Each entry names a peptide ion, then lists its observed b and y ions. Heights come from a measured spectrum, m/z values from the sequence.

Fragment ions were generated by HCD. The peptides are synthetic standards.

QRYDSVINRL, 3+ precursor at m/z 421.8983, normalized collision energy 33
132.102(39)(y1)  258.169(2)(y4++)  282.132(1)(b4++)  285.167(4)(b2)  288.203(3)(y2)
325.648(2)(b5++)  402.246(77)(y3)  448.230(2)(b3)  515.330(100)(y4)  563.257(35)(b4)
614.398(8)(y5)  650.289(47)(b5)  701.430(6)(y6)  749.358(10)(b6)

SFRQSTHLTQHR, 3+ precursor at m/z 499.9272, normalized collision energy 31
175.119(46)(y1)  312.178(13)(y2)  327.688(12)(y5++)  391.209(5)(b3)  396.217(24)(y6++)
422.707(65)(b7++)  440.236(20)(y3)  479.249(25)(b8++)  529.773(11)(b9++)  541.284(100)(y4)
632.337(6)(y10++)  654.368(99)(y5)  662.331(7)(b11++)  707.347(45)(b6)  791.427(8)(y6)
844.406(20)(b7)

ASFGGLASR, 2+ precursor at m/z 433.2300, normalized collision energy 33
159.076(14)(b2)  175.119(12)(y1)  262.151(5)(y2)  333.188(14)(y3)  354.195(3)(y7++)
446.272(7)(y4)  503.294(29)(y5)  560.315(100)(y6)  707.383(33)(y7)  794.416(6)(y8)

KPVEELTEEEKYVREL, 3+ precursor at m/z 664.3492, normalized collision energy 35
132.102(48)(y1)  226.155(100)(b2)  399.224(13)(b7++)  417.246(20)(y3)  516.314(42)(y4)
583.309(22)(b5)  679.377(87)(y5)  769.391(23)(y12++)  797.440(16)(b7)  807.472(49)(y6)
833.912(17)(y13++)  883.446(23)(y14++)  926.483(15)(b8)  931.973(15)(y15++)  936.515(29)(y7)
1065.557(25)(y8)  1194.600(25)(y9)  1295.648(25)(y10)

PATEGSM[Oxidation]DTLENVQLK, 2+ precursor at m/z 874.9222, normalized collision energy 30
147.113(39)(y1)  169.097(100)(b2)  260.197(41)(y2)  270.145(44)(b3)  388.255(29)(y3)
399.187(41)(b4)  601.367(31)(y5)  730.409(22)(y6)  944.541(25)(y8)  1148.478(19)(b11)
1350.657(54)(y12)  1361.589(17)(b13)

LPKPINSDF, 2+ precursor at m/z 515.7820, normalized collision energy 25
166.086(43)(y1)  211.144(10)(b2)  281.113(25)(y2)  332.213(1)(b6++)  339.239(12)(b3)
368.145(6)(y3)  375.729(2)(b7++)  433.243(56)(b8++)  436.292(1)(b4)  459.240(100)(y8++)
482.188(6)(y4)  549.376(12)(b5)  663.419(15)(b6)  692.325(18)(y6)  750.451(18)(b7)
820.420(23)(y7)  865.478(45)(b8)  917.473(48)(y8)